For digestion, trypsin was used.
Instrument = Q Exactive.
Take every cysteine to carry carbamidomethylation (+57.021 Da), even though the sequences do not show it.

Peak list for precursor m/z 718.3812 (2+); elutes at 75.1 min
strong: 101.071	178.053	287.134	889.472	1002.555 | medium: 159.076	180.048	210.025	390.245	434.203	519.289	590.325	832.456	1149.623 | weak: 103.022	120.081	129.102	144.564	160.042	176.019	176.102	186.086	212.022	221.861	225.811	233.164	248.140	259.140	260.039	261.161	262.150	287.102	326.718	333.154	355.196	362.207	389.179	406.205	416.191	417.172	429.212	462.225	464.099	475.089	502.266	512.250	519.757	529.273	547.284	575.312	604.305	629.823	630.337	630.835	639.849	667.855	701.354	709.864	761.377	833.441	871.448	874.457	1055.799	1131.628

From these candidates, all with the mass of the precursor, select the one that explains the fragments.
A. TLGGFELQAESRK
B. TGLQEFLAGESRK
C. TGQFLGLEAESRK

Choose C, TGQFLGLEAESRK.

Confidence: 99%
Peak identities:
101.071 → imm. Q
120.081 → imm. F
129.102 → y1-H2O+
159.076 → b2+
186.086 → int GQ
233.164 → int FL-CO
259.140 → a3+
261.161 → int FL
287.134 → b3+
333.154 → int GQF
390.245 → y3+
406.205 → a4+
416.191 → b4-H2O+
417.172 → b4-NH3+
434.203 → b4+
502.266 → y4-NH3+
519.289 → y4+
529.273 → b5-H2O+
547.284 → b5+
575.312 → y10++
590.325 → y5+
604.305 → b6+
630.337 → y11-H2O++
630.835 → y11-NH3++
667.855 → y12++
701.354 → y6-H2O+
709.864 → p-NH3++
832.456 → y7+
889.472 → y8+
1002.555 → y9+
1149.623 → y10+